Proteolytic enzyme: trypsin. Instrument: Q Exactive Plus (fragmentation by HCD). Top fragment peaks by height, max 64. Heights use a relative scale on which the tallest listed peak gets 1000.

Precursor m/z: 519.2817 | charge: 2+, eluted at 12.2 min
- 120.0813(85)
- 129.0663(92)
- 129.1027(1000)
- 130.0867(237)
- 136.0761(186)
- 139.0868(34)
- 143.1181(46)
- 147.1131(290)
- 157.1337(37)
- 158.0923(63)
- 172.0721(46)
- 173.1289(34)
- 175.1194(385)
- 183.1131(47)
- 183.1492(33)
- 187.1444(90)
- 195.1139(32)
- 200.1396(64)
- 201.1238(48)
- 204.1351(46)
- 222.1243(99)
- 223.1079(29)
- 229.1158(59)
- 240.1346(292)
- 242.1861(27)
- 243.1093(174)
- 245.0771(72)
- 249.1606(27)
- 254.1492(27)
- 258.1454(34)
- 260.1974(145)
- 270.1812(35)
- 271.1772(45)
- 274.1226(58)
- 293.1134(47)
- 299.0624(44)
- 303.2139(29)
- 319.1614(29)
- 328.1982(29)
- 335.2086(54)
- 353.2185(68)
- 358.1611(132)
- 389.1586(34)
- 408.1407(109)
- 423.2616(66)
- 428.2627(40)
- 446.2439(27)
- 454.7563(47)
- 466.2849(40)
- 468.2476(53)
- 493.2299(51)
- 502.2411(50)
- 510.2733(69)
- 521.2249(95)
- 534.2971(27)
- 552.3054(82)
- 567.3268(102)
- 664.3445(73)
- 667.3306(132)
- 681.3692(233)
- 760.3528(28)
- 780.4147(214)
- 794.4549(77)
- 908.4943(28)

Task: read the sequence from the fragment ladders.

The precursor is at m/z 519.2817, its charge is 2+, and its neutral mass is 1036.549 Da.

The y ions, taken from the C-terminus, build up from water plus a proton (19.018):
y1 147.1131: +128.0953 = K
y2 260.1974: +113.0843 = L/I
y3 423.2616: +163.0642 = Y
y4 552.3054: +129.0438 = E
y5 667.3306: +115.0252 = D
y6 780.4147: +113.0841 = L/I
From the end of the y ladder to the whole peptide (MH+): 257.14 = a gap consistent with E + K, or R + T

So far the sequence reads [gap 257.14]LDEYLK, with masses in place of the unread parts. L = Leu or Ile.

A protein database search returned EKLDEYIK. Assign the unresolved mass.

The gap of 257.14 is EK, calculated 257.138.
Total: 1036.544 Da calculated, 1036.549 Da from the precursor.

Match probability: 99%
Peak assignments:
ion	m/z
y1-H2O	129.1027
b2-H2O	240.1346
y1	147.1131
y1-NH3	130.0867
y6	780.4147
immonium Y	136.0761
y2	260.1974
y5	667.3306
int(LDE)	358.1611
int(DEY)	408.1407
int(LDEY)	521.2249
y4	552.3054
precursor-H2O²⁺	510.2733
b3-H2O	353.2185
y3	423.2616
b4-H2O	468.2476
y7²⁺	454.7563
b2	258.1454
b6-H2O	760.3528
y7-NH3²⁺	446.2439
y2-H2O	242.1861
y4-H2O	534.2971